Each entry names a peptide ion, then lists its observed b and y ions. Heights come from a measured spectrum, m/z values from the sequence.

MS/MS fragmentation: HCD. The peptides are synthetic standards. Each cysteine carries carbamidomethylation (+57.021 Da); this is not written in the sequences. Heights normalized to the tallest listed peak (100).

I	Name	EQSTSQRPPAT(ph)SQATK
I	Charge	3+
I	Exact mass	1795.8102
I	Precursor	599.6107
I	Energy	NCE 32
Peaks
147.113 -> I=20 <y1>
248.160 -> I=26 <y2>
258.108 -> I=28 <b2>
319.198 -> I=11 <y3>
490.726 -> I=13 <y9^2>
534.288 -> I=24 <y5>
568.777 -> I=30 <y10^2>
632.806 -> I=24 <y11^2>
676.322 -> I=81 <y12^2>
726.846 -> I=38 <y13^2>
770.362 -> I=100 <y14^2>
980.445 -> I=16 <y9>

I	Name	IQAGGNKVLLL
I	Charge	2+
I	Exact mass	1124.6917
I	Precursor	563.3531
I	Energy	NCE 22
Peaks
132.102 -> I=9 <y1>
242.150 -> I=64 <b2>
245.186 -> I=40 <y2>
313.187 -> I=15 <b3>
358.270 -> I=4 <y3>
370.208 -> I=3 <b4>
384.722 -> I=3 <b8^2>
441.264 -> I=24 <b9^2>
497.806 -> I=68 <b10^2>
506.811 -> I=11 <y10^2>
541.273 -> I=5 <b6>
585.433 -> I=1 <y5>
669.368 -> I=3 <b7>
699.476 -> I=1 <y6>
756.498 -> I=3 <y7>
768.436 -> I=18 <b8>
813.519 -> I=20 <y8>
881.520 -> I=66 <b9>
884.556 -> I=100 <y9>
994.604 -> I=14 <b10>

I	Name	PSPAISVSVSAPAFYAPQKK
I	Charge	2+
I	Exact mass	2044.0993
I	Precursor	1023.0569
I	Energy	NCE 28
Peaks
185.092 -> I=5 <b2>
275.208 -> I=4 <y2>
282.145 -> I=2 <b3>
353.182 -> I=43 <b4>
403.266 -> I=1 <y3>
466.266 -> I=45 <b5>
500.319 -> I=52 <y4>
553.298 -> I=18 <b6>
571.356 -> I=18 <y5>
652.366 -> I=16 <b7>
734.420 -> I=10 <y6>
739.398 -> I=13 <b8>
790.428 -> I=6 <y15^2>
838.467 -> I=9 <b9>
846.970 -> I=5 <y16^2>
881.488 -> I=6 <y7>
882.488 -> I=2 <y17^2>
925.499 -> I=8 <b10>
931.015 -> I=100 <y18^2>
952.525 -> I=2 <y8>
974.531 -> I=15 <y19^2>
996.536 -> I=10 <b11>
1049.578 -> I=77 <y9>
1120.615 -> I=30 <y10>
1207.647 -> I=72 <y11>
1306.715 -> I=24 <y12>
1393.747 -> I=64 <y13>
1492.816 -> I=14 <y14>
1545.795 -> I=6 <b16>
1579.848 -> I=32 <y15>
1692.932 -> I=4 <y16>

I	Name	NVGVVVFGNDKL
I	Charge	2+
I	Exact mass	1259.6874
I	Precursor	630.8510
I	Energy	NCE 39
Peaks
132.102 -> I=1 <y1>
214.119 -> I=100 <b2>
260.197 -> I=19 <y2>
271.140 -> I=51 <b3>
370.208 -> I=12 <b4>
375.224 -> I=10 <y3>
469.277 -> I=2 <b5>
489.267 -> I=7 <y4>
546.288 -> I=19 <y5>
693.357 -> I=24 <y6>
792.425 -> I=12 <y7>
891.493 -> I=9 <y8>
990.562 -> I=1 <y9>
1047.583 -> I=9 <y10>

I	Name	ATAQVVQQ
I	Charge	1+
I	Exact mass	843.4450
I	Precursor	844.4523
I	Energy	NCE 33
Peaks
147.076 -> I=12 <y1>
173.092 -> I=31 <b2>
275.135 -> I=29 <y2>
372.188 -> I=73 <b4>
374.203 -> I=10 <y3>
471.256 -> I=100 <b5>
570.325 -> I=18 <b6>

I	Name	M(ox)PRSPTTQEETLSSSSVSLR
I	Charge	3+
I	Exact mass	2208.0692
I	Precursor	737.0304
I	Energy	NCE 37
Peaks
175.119 -> I=21 <y1>
288.203 -> I=6 <y2>
375.235 -> I=13 <y3>
401.197 -> I=4 <b3>
458.221 -> I=6 <b8^2>
474.303 -> I=8 <y4>
488.229 -> I=9 <b4>
522.743 -> I=15 <b9^2>
561.336 -> I=14 <y5>
587.264 -> I=8 <b10^2>
637.788 -> I=7 <b11^2>
648.367 -> I=25 <y6>
686.329 -> I=25 <b6>
735.400 -> I=41 <y7>
787.377 -> I=23 <b7>
822.432 -> I=100 <y8>
915.435 -> I=29 <b8>
935.516 -> I=30 <y9>
1036.563 -> I=24 <y10>
1044.478 -> I=13 <b9>
1165.606 -> I=10 <y11>
1173.521 -> I=8 <b10>
1274.568 -> I=6 <b11>
1294.649 -> I=6 <y12>

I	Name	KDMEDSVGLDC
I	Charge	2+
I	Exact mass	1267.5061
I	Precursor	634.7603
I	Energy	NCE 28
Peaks
179.048 -> I=81 <y1>
244.129 -> I=4 <b2>
294.075 -> I=100 <y2>
375.170 -> I=3 <b3>
407.159 -> I=6 <y3>
431.684 -> I=2 <b8^2>
464.181 -> I=12 <y4>
504.212 -> I=5 <b4>
563.249 -> I=3 <y5>
619.239 -> I=10 <b5>
650.281 -> I=1 <y6>
706.271 -> I=6 <b6>
805.340 -> I=20 <b7>
862.361 -> I=14 <b8>
975.445 -> I=22 <b9>
1090.472 -> I=21 <b10>

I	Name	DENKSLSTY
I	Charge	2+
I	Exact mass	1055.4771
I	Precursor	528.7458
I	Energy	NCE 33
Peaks
182.081 -> I=100 <y1>
245.077 -> I=28 <b2>
283.129 -> I=38 <y2>
359.120 -> I=10 <b3>
370.161 -> I=3 <y3>
487.215 -> I=9 <b4>
574.247 -> I=15 <b5>
687.331 -> I=13 <b6>
698.372 -> I=7 <y6>
774.363 -> I=8 <b7>
812.415 -> I=15 <y7>
875.411 -> I=3 <b8>

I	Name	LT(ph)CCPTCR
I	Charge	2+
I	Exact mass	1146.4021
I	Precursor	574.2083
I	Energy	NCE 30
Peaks
175.119 -> I=5 <y1>
267.129 -> I=1 <y4^2>
295.105 -> I=3 <b2>
335.150 -> I=4 <y2>
347.144 -> I=6 <y5^2>
427.159 -> I=8 <y6^2>
436.197 -> I=5 <y3>
533.250 -> I=100 <y4>
693.281 -> I=45 <y5>
853.311 -> I=29 <y6>
1034.325 -> I=2 <y7>

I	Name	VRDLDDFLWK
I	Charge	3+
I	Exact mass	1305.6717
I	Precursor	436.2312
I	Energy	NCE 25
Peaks
147.113 -> I=22 <y1>
186.106 -> I=4 <b3^2>
223.642 -> I=7 <y3^2>
242.648 -> I=2 <b4^2>
256.177 -> I=7 <b2>
297.176 -> I=16 <y4^2>
300.161 -> I=19 <b5^2>
333.192 -> I=78 <y2>
354.689 -> I=3 <y5^2>
357.674 -> I=18 <b6^2>
371.204 -> I=33 <b3>
431.209 -> I=2 <b7^2>
446.276 -> I=100 <y3>
484.288 -> I=37 <b4>
593.345 -> I=40 <y4>
599.315 -> I=42 <b5>
604.309 -> I=8 <y9^2>
708.372 -> I=34 <y5>
714.342 -> I=99 <b6>
823.398 -> I=10 <y6>
861.410 -> I=22 <b7>
974.494 -> I=3 <b8>

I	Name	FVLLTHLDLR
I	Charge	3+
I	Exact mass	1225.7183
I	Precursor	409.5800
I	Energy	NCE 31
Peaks
175.119 -> I=11 <y1>
247.144 -> I=11 <b2>
288.203 -> I=100 <y2>
327.190 -> I=36 <y5^2>
377.714 -> I=28 <y6^2>
403.230 -> I=12 <y3>
434.256 -> I=13 <y7^2>
490.798 -> I=10 <y8^2>
516.314 -> I=29 <y4>
540.332 -> I=1 <y9^2>
653.373 -> I=26 <y5>
754.421 -> I=47 <y6>
867.505 -> I=14 <y7>
980.589 -> I=1 <y8>

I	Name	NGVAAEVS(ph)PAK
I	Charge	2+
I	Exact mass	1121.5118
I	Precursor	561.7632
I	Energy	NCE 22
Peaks
147.113 -> I=1 <y1>
172.072 -> I=17 <b2>
271.140 -> I=54 <b3>
315.203 -> I=3 <y3>
342.177 -> I=7 <b4>
413.214 -> I=2 <b5>
426.697 -> I=3 <y8^2>
476.231 -> I=2 <y9^2>
482.201 -> I=6 <y4>
504.742 -> I=3 <y10^2>
542.257 -> I=2 <b6>
581.269 -> I=7 <y5>
710.312 -> I=9 <y6>
781.349 -> I=26 <y7>
852.386 -> I=100 <y8>
951.455 -> I=6 <y9>

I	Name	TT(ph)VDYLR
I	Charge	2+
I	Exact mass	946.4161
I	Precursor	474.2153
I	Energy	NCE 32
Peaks
175.119 -> I=15 <y1>
283.069 -> I=3 <b2>
288.203 -> I=7 <y2>
333.184 -> I=2 <y5^2>
451.266 -> I=34 <y3>
566.293 -> I=100 <y4>
665.362 -> I=33 <y5>

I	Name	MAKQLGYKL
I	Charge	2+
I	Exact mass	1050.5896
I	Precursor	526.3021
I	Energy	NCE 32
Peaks
132.102 -> I=25 <y1>
203.085 -> I=41 <b2>
260.197 -> I=100 <y2>
331.180 -> I=16 <b3>
423.260 -> I=19 <y3>
425.263 -> I=69 <y7^2>
459.238 -> I=53 <b4>
460.782 -> I=59 <y8^2>
480.282 -> I=59 <y4>
572.323 -> I=44 <b5>
593.366 -> I=62 <y5>
629.344 -> I=22 <b6>
721.424 -> I=53 <y6>
792.407 -> I=66 <b7>
849.519 -> I=94 <y7>
920.556 -> I=84 <y8>